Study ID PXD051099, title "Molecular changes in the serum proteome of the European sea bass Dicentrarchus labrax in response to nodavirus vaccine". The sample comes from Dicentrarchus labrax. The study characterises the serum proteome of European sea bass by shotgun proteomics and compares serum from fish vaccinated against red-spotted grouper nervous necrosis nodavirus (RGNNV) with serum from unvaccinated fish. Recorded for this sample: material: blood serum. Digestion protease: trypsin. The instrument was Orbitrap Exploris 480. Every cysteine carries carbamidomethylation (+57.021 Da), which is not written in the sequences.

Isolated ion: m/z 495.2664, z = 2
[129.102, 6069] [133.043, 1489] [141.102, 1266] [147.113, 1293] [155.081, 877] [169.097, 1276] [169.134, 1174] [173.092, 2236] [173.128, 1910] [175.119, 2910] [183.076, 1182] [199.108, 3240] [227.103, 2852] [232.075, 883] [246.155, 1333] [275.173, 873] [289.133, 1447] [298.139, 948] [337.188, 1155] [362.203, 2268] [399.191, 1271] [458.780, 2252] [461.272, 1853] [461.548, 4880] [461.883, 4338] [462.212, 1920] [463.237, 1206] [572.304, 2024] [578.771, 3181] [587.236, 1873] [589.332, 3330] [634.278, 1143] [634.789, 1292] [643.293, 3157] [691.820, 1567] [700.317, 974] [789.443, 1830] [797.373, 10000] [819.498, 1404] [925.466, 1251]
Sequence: EASIQVSGAK - 99%
Modified residues: none
Chemical formula: C41H72N12O16
Monoisotopic mass: 988.5189 Da
Precursor error: -0.7 ppm
Bond coverage: 6 of 9
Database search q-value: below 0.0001
Source protein: Si:ch1073-126c3.2 (si:ch1073-126c3.2, A0A8P4G905)
Location: 183-192
Organism: Dicentrarchus labrax
Residues the ladder does not order: E1-A2, S3-I4, G8-A9
Fragment matches: 129.102 is y1-H2O | 589.332 is y6 | 362.203 is y4 | 173.092 is a2 | 572.304 is y6-NH3 | 461.272 is y5 | 789.443 is y8 | 147.113 is y1 | 183.076 is b2-H2O | 275.173 is y3